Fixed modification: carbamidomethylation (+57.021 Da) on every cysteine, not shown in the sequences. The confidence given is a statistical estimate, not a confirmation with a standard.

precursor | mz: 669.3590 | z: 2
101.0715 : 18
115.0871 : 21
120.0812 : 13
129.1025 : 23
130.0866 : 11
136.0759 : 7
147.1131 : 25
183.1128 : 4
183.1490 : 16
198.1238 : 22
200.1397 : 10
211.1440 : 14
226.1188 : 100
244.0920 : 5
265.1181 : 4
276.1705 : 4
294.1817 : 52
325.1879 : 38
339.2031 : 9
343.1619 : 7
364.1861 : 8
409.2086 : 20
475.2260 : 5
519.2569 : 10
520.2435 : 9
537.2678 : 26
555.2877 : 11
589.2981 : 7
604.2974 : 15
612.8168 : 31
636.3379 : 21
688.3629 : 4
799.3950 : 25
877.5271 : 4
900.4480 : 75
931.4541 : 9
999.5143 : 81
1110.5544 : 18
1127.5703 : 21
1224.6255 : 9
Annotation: 147.1131 is y1 +K; 294.1817 is y2 +F; 409.2086 is y3 +D; 537.2678 is y4 +Q; 636.3379 is y5 +V; 799.3950 is y6 +Y; 900.4480 is y7 +T; 999.5143 is y8 +V; 1127.5703 is y9 +Q; 1224.6255 is y10 +P; 612.8168 is y10²⁺; 211.1440 is b2 +IP; 339.2031 is b3 +Q; 129.1025 is y1-H2O; 130.0866 is y1-NH3; 276.1705 is y2-H2O; 519.2569 is y4-H2O; 520.2435 is y4-NH3; 1110.5544 is y9-NH3; 555.2877 is y9-H2O²⁺; 183.1490 is a2; 198.1238 is int(PQ-CO); 226.1188 is int(PQ); 244.0920 is int(QD); 265.1181 is int(TY); 325.1879 is int(PQV); 343.1619 is int(VQD); 364.1861 is int(VTY); 589.2981 is int(PQVTY); 688.3629 is int(PQVTYV); 101.0715 is imm(Q); 120.0812 is imm(F); 136.0759 is imm(Y)
What it could be:
1. IPQVTYVQDFK, probability 99%
Calculated mass: 1336.7027 Da | Mass error: +0.6 ppm | Backbone bonds with an ion: 10 of 10 | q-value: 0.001 | Protein: Electron transfer flavoprotein small subunit (etfB1, Q188I4) | Residues: 139-149 | Taxon: Clostridioides difficile | Precursor neutral mass: 1336.703 Da | Cleavage: one end was not made by the enzyme

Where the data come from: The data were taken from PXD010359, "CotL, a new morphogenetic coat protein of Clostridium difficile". The sample was taken from Clostridioides difficile 630. Sample conditions: strain: 630; material: spores; extract: total spore proteins, urea 8 M. Peptides were produced with trypsin as the protease. Mass spectrometer Q Exactive HF, fragmentation HCD.